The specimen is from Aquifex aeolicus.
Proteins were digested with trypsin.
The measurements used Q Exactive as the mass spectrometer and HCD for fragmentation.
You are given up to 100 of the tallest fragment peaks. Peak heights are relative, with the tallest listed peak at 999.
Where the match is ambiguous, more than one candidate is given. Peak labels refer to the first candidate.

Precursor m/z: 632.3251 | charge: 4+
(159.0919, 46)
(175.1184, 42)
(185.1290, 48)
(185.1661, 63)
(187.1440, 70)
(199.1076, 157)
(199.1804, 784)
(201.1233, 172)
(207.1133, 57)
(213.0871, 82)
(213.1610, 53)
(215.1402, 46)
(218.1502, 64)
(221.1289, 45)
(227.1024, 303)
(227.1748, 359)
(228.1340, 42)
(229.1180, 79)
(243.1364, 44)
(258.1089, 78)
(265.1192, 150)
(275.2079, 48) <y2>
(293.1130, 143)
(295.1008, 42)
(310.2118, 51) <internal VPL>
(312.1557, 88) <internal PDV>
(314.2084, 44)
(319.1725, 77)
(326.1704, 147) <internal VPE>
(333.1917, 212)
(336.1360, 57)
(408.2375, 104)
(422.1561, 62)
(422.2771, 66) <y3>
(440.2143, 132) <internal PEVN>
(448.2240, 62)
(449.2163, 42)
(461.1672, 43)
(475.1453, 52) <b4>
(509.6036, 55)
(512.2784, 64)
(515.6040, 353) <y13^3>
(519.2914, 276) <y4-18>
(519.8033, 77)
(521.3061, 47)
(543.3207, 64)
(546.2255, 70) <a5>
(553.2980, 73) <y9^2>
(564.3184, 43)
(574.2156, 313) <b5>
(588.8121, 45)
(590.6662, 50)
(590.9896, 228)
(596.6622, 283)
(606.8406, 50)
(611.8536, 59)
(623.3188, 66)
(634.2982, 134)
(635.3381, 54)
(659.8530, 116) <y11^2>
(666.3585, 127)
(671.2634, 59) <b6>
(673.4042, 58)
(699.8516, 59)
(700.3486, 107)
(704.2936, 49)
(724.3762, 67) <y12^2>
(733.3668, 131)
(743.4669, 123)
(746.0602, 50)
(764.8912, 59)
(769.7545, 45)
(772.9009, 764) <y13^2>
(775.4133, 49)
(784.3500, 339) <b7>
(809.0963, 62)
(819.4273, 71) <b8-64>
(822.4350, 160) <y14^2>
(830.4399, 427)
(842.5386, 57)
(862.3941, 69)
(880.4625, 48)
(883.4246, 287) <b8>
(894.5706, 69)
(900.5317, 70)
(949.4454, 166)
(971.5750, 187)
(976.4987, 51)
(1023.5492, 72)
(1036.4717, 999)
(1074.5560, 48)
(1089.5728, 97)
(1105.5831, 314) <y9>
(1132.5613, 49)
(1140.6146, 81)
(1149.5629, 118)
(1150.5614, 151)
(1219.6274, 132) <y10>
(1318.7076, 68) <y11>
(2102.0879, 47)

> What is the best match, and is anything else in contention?
M(ox)DPDVPLVVPEVNPEDVKDFKK (high, 99%)

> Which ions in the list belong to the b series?
b4, b5, b6, b7 and b8.

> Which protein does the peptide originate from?
Aspartate-semialdehyde dehydrogenase (asd, O67716), residues 101 to 122.

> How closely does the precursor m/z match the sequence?
The error is -0.4 ppm, given a calculated m/z of 632.3254.

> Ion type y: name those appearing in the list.
y2, y3, y9, y10, y11, y12, y13 and y14.